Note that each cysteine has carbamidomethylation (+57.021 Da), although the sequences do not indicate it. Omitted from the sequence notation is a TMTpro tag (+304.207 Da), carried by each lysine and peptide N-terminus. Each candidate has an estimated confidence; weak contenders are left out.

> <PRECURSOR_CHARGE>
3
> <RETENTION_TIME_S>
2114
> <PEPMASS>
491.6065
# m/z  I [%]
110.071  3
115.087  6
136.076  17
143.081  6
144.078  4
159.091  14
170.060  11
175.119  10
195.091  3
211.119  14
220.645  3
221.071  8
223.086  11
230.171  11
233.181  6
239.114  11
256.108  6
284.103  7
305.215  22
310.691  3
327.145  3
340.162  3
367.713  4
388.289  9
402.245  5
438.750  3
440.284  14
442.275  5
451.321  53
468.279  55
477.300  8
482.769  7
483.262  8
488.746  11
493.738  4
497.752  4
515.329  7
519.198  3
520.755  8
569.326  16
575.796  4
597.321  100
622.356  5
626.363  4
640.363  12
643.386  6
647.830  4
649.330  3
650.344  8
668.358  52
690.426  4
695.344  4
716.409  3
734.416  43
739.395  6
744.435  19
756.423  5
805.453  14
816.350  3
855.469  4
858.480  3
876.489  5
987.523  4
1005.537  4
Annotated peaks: 115.087: internal-AA-CO, 136.076: imm. Y, 143.081: internal-AA, 159.091: imm. W, 256.108: internal-N(-nh3)W-CO, 284.103: internal-N(-nh3)W, 305.215: tag ion, 310.691: y2-NH3²⁺, 367.713: y3²⁺, 438.750: y5²⁺, 440.284: a1, 451.321: y1, 468.279: b1, 569.326: a2, 597.321: b2, 640.363: a3, 650.344: b3-H2O, 668.358: b3, 716.409: y3-H2O, 734.416: y3, 739.395: b4, 805.453: y4, 876.489: y5, 987.523: y6-H2O, 1005.537: y6
Likeliest peptide: YEAAN(-nh3)WK (prob. 65%); alternatively anything else (prob. 35%)

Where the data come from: Origin (species): Homo sapiens. Sample details: material: cells. Enzyme used for proteolysis: trypsin. Fragmented by HCD.